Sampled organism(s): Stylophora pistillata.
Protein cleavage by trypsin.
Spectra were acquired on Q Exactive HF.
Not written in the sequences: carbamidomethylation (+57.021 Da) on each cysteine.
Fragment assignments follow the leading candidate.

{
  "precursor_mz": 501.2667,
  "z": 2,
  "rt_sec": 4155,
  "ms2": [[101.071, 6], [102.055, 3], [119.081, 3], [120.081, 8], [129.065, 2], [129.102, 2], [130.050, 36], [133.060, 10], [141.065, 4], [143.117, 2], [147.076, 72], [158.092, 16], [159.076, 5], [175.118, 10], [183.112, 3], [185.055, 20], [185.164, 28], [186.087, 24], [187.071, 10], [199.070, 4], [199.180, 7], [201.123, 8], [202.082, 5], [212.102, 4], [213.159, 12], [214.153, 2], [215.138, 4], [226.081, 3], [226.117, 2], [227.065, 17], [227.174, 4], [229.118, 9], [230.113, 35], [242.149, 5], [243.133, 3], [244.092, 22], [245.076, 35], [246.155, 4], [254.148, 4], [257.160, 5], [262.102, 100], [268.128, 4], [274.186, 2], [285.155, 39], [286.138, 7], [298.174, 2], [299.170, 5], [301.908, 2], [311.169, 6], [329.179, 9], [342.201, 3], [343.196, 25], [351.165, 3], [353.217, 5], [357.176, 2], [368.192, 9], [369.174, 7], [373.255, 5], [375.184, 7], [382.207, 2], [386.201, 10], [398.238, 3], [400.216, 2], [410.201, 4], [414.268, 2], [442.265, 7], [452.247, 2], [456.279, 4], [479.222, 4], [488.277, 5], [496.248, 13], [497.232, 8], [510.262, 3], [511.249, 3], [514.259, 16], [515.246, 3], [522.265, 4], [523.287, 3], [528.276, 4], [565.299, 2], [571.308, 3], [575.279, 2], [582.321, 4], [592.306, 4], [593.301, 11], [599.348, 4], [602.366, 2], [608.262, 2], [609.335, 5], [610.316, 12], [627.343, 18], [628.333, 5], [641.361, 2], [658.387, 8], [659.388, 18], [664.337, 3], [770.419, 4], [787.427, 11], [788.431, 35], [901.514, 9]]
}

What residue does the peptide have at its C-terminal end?
Q, glutamine.

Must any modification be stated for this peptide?
No reportable modification.

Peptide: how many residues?
9 amino acid residues.

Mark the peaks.
147.076 y_1 +Q
262.102 y_2 +D
375.184 y_3 +I
186.087 b_2 +NA
285.155 b_3 +V
386.201 b_4 +T
514.259 b_5 +Q
627.343 b_6 +I
129.065 y_1-H2O
130.050 y_1-NH3
244.092 y_2-H2O
245.076 y_2-NH3
357.176 y_3-H2O
268.128 b_3-NH3
368.192 b_4-H2O
369.174 b_4-NH3
496.248 b_5-H2O
497.232 b_5-NH3
609.335 b_6-H2O
610.316 b_6-NH3
158.092 a_2
257.160 a_3
599.348 a_6
183.112 internal VT-H2O
199.180 internal II-CO
201.123 internal VT
212.102 internal TQ-H2O
214.153 internal QI-CO
227.174 internal II
229.118 internal ID
230.113 internal TQ
242.149 internal QI
311.169 internal VTQ-H2O
329.179 internal VTQ
342.201 internal IID
343.196 internal TQI
400.216 internal AVTQ
442.265 internal VTQI
456.279 internal TQII
101.071 Q immonium

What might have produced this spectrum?
NAVTQIIDQ
Match confidence: secure

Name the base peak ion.
m/z 262.102 is due to y_2, that is, the last 2 residues (DQ), charge 1+.

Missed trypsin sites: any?
Missed cleavages: none.

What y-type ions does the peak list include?
y1, y2 and y3.